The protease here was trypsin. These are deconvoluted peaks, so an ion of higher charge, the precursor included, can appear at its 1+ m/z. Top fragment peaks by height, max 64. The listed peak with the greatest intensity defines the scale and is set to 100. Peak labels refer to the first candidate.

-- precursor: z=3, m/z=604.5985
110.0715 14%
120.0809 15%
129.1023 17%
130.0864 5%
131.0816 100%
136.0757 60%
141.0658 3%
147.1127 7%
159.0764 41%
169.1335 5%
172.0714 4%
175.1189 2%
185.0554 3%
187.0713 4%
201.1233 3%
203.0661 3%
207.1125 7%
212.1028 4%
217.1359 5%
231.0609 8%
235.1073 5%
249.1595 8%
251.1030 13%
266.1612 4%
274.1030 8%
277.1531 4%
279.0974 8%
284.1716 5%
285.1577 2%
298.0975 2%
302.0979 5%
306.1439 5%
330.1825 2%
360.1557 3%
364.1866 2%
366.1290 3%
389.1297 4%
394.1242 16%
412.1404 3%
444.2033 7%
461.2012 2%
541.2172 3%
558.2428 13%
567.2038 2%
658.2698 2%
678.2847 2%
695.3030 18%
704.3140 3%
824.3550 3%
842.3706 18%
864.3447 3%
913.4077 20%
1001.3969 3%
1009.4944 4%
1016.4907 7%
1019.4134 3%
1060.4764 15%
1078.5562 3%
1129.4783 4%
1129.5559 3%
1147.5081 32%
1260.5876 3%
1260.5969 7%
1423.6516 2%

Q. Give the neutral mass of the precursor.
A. 1810.774 Da, i.e. (m/z − 1.00728) × 3.

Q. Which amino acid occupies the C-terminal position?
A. That is lysine (K).

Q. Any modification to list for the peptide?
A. Yes, as follows: carbamidomethylation on C13.

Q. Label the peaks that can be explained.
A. 147.11 is y1, 284.17 is y2, 444.20 is y3, 558.24 is y4, 695.30 is y5, 842.37 is y6, 913.41 is y7, 1060.48 is y8, 1147.51 is y9, 1260.60 is y10, 1423.65 is y11, 159.08 is b2, 274.10 is b3, 389.13 is b4, 129.10 is y1-H2O, 130.09 is y1-NH3, 266.16 is y2-H2O, 541.22 is y4-NH3, 141.07 is b2-H2O, 131.08 is a2, 187.07 is int AD, 201.12 is int LS, 203.07 is int DD-CO, 207.11 is int SF-CO, 231.06 is int DD, 235.11 is int SF, 249.16 is int YL-CO, 251.10 is int DY-CO, 277.15 is int YL, 279.10 is int DY, 298.10 is int C[+57.0215]H, 302.10 is int ADD, 306.14 is int SFA, 364.19 is int YLS, 394.12 is int DDY, 412.14 is int HNC[+57.0215], 110.07 is imm H, 120.08 is imm F, 136.08 is imm Y

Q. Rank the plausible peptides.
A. SADDYLSFAFHNC[+57.0215]HK
P(correct): 99%

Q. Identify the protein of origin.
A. PCI domain-containing protein 2 homolog (LOC118268151, A0A2H1V6H7, Spodoptera frugiperda), residues 225 to 239.

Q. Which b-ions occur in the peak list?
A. b2, b3 and b4.

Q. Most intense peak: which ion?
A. Ion: a2. m/z: 131.0816. Corresponds to the first 2 residues (SA), charge 1+, minus CO.